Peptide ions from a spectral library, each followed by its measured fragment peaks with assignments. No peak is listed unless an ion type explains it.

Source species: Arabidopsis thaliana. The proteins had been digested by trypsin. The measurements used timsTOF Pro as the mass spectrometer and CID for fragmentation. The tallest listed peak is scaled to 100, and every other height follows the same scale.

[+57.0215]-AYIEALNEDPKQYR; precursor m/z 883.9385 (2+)
264.140  3% <a2+>; 405.220  3% <b3+>;
534.259  8% <b4+>; 605.303  12% <b5+>;
691.401  8% <y5+>; 718.388  4% <b6+>;
806.425  3% <y6+>; 819.921  2% <y13++>;
935.472  4% <y7+>; 1032.481  2% <y8-NH3+>;
1049.521  9% <y8+>; 1766.895  100% <p+>
Match confidence: 90%